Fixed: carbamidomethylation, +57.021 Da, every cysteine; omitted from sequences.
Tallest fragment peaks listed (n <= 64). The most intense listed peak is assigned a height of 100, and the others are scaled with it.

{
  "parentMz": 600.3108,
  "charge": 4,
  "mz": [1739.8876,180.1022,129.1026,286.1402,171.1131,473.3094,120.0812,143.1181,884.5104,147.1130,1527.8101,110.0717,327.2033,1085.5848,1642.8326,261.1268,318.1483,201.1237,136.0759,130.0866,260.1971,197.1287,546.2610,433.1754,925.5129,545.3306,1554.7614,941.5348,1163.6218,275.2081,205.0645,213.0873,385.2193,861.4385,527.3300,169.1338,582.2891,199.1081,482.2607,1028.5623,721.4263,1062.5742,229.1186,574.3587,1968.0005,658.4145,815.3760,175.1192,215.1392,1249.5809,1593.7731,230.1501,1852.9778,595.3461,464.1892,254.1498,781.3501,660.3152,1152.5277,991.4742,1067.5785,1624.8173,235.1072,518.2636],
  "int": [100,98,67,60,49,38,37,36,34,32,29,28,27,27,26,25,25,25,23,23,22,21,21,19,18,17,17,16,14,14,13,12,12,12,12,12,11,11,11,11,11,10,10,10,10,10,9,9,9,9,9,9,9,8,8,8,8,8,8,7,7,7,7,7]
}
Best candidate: IM[+15.9949]GLDLPDGGHLTHGFFTPTKK (99%)
Mods: oxidation on M2
Elemental formula: C109H168N28O31S
Mass error: -0.4 ppm
Neutral mass: 2397.214 Da
Labelled peaks:
mz,ion
110.0717,H immonium
120.0812,F immonium
129.1026,y1-H2O
130.0866,y1-NH3
147.1130,y1
197.1287,b2-CH4SO
254.1498,b3-CH4SO
261.1268,b2
275.2081,y2
286.1402,int. GLD
318.1483,b3
327.2033,int. PTK
433.1754,int. M[+15.9949]GLD
464.1892,int. PDGGH
473.3094,y4
482.2607,b5-CH4SO
518.2636,a5
546.2610,b5
574.3587,y5
595.3461,b6-CH4SO
721.4263,y6
861.4385,y16-H2O²⁺
925.5129,y8
1062.5742,y9
1163.6218,y10
1527.8101,y14
1624.8173,y15-H2O
1642.8326,y15
1739.8876,y16
1852.9778,y17
1968.0005,y18

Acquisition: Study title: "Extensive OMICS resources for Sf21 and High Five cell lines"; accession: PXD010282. Organisms in this study: Spodoptera frugiperda and Trichoplusia ni. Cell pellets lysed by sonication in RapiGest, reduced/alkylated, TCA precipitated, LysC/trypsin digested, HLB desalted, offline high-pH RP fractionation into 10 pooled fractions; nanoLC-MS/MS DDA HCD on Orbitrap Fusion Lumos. Experimental condition: strain: Sf21; material: cells; extract: tryptic peptides, high pH reversed-phase prefractionated; method: MaxQuant Andromeda peak list, HCD FTMS. Digestion: trypsin. Charge deconvolution was applied to those fragments whose charge was readable.